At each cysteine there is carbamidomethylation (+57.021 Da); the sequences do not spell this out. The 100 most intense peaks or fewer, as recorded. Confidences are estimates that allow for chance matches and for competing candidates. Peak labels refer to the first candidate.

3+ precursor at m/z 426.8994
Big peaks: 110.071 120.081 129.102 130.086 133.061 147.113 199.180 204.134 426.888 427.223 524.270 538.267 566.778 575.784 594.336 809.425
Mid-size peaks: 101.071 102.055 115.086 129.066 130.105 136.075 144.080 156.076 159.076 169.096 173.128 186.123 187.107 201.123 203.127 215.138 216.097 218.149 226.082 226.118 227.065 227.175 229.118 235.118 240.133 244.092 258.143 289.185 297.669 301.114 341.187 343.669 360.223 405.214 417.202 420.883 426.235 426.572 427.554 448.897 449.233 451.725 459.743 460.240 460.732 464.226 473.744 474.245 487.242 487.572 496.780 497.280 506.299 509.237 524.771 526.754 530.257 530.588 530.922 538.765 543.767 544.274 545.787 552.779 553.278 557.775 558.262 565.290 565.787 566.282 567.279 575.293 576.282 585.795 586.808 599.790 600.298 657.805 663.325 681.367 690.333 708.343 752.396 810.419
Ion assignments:
* 147.11 = y1
* 218.15 = y2
* 289.19 = y3
* 360.22 = y4
* 497.28 = y5
* 594.34 = y6
* 297.67 = y6²⁺
* 681.37 = y7
* 341.19 = y7²⁺
* 752.40 = y8
* 809.43 = y9
* 405.21 = y9²⁺
* 526.75 = y11²⁺
* 227.18 = b2
* 460.24 = b9²⁺
* 129.10 = y1-H2O
* 130.09 = y1-NH3
* 201.12 = y2-NH3
* 460.73 = y10-NH3²⁺
* 451.73 = b9-NH3²⁺
* 487.24 = b10-NH3²⁺
* 557.78 = b12-H2O²⁺
* 199.18 = a2
* 216.10 = internal GAS
* 301.11 = internal DQG
* 101.07 = imm(Q)
* 110.07 = imm(H)
* 130.11 = y1-H2O isotope
Shortlist:
- LLDQGASPHAAAK - secure, 99%
Mods: none; Calculated mass: 1277.6728 Da; Precursor mass error: +2.8 ppm; Intensity explained: 38%; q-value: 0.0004; Observed mass: 1277.676 Da

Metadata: The specimen is from Homo sapiens. The sample: material: brain; extract: sarkosyl-insoluble fraction; method: label-free LC-MS/MS, Q Exactive Plus. Proteins were proteolysed with trypsin. Fragmentation: HCD.